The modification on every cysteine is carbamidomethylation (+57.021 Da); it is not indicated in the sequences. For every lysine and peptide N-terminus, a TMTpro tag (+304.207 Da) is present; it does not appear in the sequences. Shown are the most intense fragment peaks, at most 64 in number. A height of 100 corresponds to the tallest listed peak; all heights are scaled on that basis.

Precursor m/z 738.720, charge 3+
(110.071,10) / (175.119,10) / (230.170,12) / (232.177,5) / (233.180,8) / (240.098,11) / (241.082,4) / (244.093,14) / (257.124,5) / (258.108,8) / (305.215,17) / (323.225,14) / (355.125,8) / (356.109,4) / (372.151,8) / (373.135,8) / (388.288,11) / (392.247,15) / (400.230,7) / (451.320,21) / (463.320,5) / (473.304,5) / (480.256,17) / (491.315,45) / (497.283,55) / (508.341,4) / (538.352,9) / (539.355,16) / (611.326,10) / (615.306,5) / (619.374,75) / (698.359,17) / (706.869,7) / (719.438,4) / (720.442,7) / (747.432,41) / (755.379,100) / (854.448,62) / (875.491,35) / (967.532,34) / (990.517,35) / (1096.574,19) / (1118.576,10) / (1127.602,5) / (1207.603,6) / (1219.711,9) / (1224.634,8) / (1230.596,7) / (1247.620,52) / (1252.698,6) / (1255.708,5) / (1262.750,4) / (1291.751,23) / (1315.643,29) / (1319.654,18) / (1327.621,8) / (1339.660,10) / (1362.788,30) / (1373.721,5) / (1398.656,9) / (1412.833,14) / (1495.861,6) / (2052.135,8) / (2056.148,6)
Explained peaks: 175.12 y1+, 240.10 int. QE-H2O, 244.09 int. QD, 257.12 int. QQ, 258.11 int. QE, 305.22 tag ion, 355.13 int. DQE-H2O, 372.15 int. QQD, 373.14 int. DQE, 392.25 b1+, 400.23 y3+, 463.32 a2+, 473.30 b2-H2O+, 480.26 y4-NH3+, 491.32 b2+, 497.28 y4+, 611.33 y5+, 619.37 b3+, 698.36 y6+, 719.44 a4+, 747.43 b4+, 755.38 y7+, 854.45 y8+, 875.49 b5+, 967.53 y9+, 990.52 b6+, 1096.57 y10+, 1118.58 b7+, 1207.60 y11-NH3+, 1224.63 y11+, 1230.60 b8-NH3+, 1247.62 b8+, 1339.66 y12+
Leading candidate: SVQQQDQELVGSNPPQR
Match probability: 99%
Next best: none
Modified residues: only the fixed ones; Chemical formula: C86[13C]7H153N27[15N]2O33; Monoisotopic mass: 2213.1361 Da; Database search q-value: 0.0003; Residues whose order the peaks leave open: P15-Q16

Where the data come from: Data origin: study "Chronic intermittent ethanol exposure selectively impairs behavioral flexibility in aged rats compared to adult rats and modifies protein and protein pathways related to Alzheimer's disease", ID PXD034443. organism=Rattus norvegicus. Digestion protease: trypsin. Instrument | Q Exactive HF.